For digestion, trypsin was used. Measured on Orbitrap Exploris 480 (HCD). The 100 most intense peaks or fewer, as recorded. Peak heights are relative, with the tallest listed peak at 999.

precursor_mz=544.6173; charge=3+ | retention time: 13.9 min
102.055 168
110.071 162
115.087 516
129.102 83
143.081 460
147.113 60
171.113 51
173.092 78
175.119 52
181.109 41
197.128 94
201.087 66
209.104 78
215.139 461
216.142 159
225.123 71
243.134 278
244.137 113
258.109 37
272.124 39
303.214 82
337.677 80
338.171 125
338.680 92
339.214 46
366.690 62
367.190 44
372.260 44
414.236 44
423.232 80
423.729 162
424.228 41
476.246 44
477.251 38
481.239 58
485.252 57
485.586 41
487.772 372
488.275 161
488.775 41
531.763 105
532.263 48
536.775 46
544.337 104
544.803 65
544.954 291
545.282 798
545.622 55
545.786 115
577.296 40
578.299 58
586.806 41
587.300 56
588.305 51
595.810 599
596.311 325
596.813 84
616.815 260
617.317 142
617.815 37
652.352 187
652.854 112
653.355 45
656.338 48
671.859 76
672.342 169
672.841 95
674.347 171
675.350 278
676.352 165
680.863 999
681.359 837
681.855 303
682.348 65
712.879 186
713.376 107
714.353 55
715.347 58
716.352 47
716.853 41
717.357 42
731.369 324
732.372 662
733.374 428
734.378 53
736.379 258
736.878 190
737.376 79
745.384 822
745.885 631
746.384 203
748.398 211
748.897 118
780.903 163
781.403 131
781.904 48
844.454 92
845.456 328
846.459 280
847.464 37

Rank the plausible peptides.
AAEGLTDSIAERDRK - very high, 99%

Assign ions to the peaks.
immonium E (102.055) | a2 (115.087) | y1-H2O (129.102) | b2 (143.081) | y1 (147.113) | internal GL (171.113) | internal AE-CO (173.092) | internal LT-H2O (197.128) | internal AE (201.087) | internal LT (215.139) | internal LT+i (216.142) | internal AEG (258.109) | b3 (272.124) | y2 (303.214) | y8^2 (487.772) | y8^2+i (488.275) | y8^2+2i (488.775) | y9-NH3^2 (536.775) | y10-H2O^2 (586.806) | y10-NH3^2 (587.300) | y10^2 (595.810) | y10^2+i (596.311) | y10^2+2i (596.813) | y11^2 (652.352) | y11^2+i (652.854) | y11^2+2i (653.355) | y12-H2O^2 (671.859) | y12^2 (680.863) | y12^2+i (681.359) | y12^2+2i (681.855) | y13-H2O^2 (736.379) | y13-H2O^2+i (736.878) | y13-H2O^2+2i (737.376) | y13^2 (745.384) | y13^2+i (745.885) | y13^2+2i (746.384) | y14^2 (780.903) | y14^2+i (781.403) | y14^2+2i (781.904)
Probable second peptide in the scan: ELLGPTNSQK (2+, m/z 543.79): b2 (243.134) | y4 (476.246) | y5 (577.296) | y6 (674.347) | y7 (731.369) | y8 (844.454)